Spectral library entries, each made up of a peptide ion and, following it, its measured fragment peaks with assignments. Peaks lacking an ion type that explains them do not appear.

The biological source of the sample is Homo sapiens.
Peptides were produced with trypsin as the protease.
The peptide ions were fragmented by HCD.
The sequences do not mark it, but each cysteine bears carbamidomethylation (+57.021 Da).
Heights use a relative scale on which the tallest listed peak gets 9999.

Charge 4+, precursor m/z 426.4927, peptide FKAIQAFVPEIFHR
Peak: 101.071 / 762 = imm(Q)
Peak: 110.072 / 696 = imm(H)
Peak: 120.081 / 9999 = imm(F)
Peak: 157.133 / 542 = internal AI-CO
Peak: 175.119 / 1689 = y1
Peak: 185.128 / 290 = internal AI
Peak: 191.118 / 1349 = internal AF-CO
Peak: 199.108 / 2095 = internal PE-CO
Peak: 219.113 / 1935 = internal AF
Peak: 219.149 / 1588 = internal FV-CO
Peak: 227.103 / 2702 = internal PE
Peak: 247.145 / 329 = internal FV
Peak: 266.813 / 635 = y6+++
Peak: 276.170 / 758 = b2
Peak: 285.135 / 213 = internal FH
Peak: 294.679 / 286 = b5++
Peak: 295.152 / 245 = y2-NH3
Peak: 312.177 / 900 = y2
Peak: 313.185 / 412 = internal AIQ
Peak: 329.195 / 259 = b3-H2O
Peak: 340.187 / 619 = internal PEI
Peak: 342.186 / 321 = y5-H2O++
Peak: 347.208 / 718 = b3
Peak: 384.224 / 257 = internal AIQA
Peak: 399.717 / 7934 = y6++
Peak: 449.251 / 522 = y7++
Peak: 459.246 / 3003 = y3
Peak: 572.331 / 4045 = y4
Peak: 588.351 / 302 = b5
Peak: 642.359 / 359 = b6-NH3
Peak: 659.385 / 918 = b6
Peak: 683.359 / 251 = y5-H2O
Peak: 701.372 / 3005 = y5
Peak: 781.398 / 279 = y6-NH3
Peak: 789.426 / 310 = b7-NH3
Peak: 798.425 / 5410 = y6
Peak: 806.454 / 542 = b7
Peak: 897.489 / 269 = y7
Chance of being right: 99%

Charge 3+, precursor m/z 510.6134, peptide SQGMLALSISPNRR
Peak: 101.071 / 175 = imm(Q)
Peak: 104.053 / 242 = imm(M)
Peak: 112.087 / 361 = imm(R-NH3)
Peak: 157.133 / 311 = internal LA-CO
Peak: 173.128 / 285 = internal LS-CO
Peak: 175.119 / 961 = y1
Peak: 185.128 / 353 = internal LA
Peak: 188.103 / 194 = a2
Peak: 189.069 / 400 = internal GM
Peak: 198.087 / 257 = b2-H2O
Peak: 199.071 / 677 = b2-NH3
Peak: 201.123 / 242 = internal LS
Peak: 216.098 / 2202 = b2
Peak: 256.092 / 402 = b3-NH3
Peak: 273.119 / 1178 = b3
Peak: 302.153 / 756 = internal GML
Peak: 315.177 / 165 = y5++
Peak: 371.719 / 180 = y6++
Peak: 373.189 / 503 = internal GMLA
Peak: 415.236 / 540 = y7++
Peak: 471.778 / 1053 = y8++
Peak: 507.296 / 2158 = y9++
Peak: 525.289 / 353 = y4-NH3
Peak: 542.320 / 190 = y4
Peak: 563.838 / 2729 = y10++
Peak: 612.321 / 635 = y5-NH3
Peak: 648.866 / 330 = y12-H2O++
Peak: 657.868 / 9999 = y12++
Peak: 713.384 / 1788 = y13-NH3++
Peak: 725.405 / 267 = y6-NH3
Peak: 812.437 / 801 = y7-NH3
Peak: 829.465 / 297 = y7
Peak: 925.524 / 465 = y8-NH3
Peak: 996.555 / 249 = y9-NH3
Chance of being right: 99%

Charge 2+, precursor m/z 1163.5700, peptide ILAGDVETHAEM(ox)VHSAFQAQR
Peak: 175.119 / 1147 = y1
Peak: 227.175 / 918 = b2
Peak: 374.214 / 1470 = y3
Peak: 502.276 / 918 = y4
Peak: 649.342 / 1677 = y5
Peak: 720.382 / 902 = y6
Peak: 807.420 / 6008 = y7
Peak: 928.944 / 3099 = y16++
Peak: 944.475 / 9999 = y8
Peak: 1014.956 / 1455 = y18++
Peak: 1154.551 / 3428 = precursor-H2O++
Peak: 1155.058 / 9662 = precursor-NH3++
Peak: 1382.659 / 4470 = b13
Peak: 1519.724 / 1326 = b14
Chance of being right: 98%

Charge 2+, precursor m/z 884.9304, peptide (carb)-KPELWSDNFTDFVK
Peak: 120.081 / 3310 = imm(F)
Peak: 129.102 / 1936 = y1-H2O
Peak: 130.086 / 1883 = y1-NH3
Peak: 147.113 / 3230 = y1
Peak: 159.092 / 2212 = imm(W)
Peak: 199.108 / 2863 = internal PE-CO
Peak: 215.139 / 1542 = internal EL-CO
Peak: 227.103 / 7592 = internal PE
Peak: 243.134 / 1066 = internal EL
Peak: 246.181 / 1776 = y2
Peak: 252.135 / 6967 = b2-NH3
Peak: 262.120 / 735 = internal NF
Peak: 317.111 / 742 = internal SDN
Peak: 340.187 / 5893 = internal PEL
Peak: 363.168 / 1114 = internal NFT
Peak: 364.151 / 884 = internal FTD
Peak: 381.177 / 9999 = b3-NH3
Peak: 393.250 / 2749 = y3
Peak: 398.204 / 2499 = b3
Peak: 483.295 / 998 = a4
Peak: 494.259 / 2712 = b4-NH3
Peak: 508.278 / 2235 = y4
Peak: 511.290 / 1020 = b4
Peak: 526.269 / 803 = internal PELW
Peak: 609.325 / 1800 = y5
Peak: 613.303 / 729 = internal PELWS
Peak: 680.345 / 1345 = b5-NH3
Peak: 756.397 / 1697 = y6
Peak: 870.434 / 2910 = y7
Peak: 985.466 / 2178 = y8
Peak: 1072.495 / 7719 = y9
Peak: 1258.575 / 6323 = y10
Peak: 1371.656 / 2734 = y11
Peak: 1500.702 / 1931 = y12
Chance of being right: 98%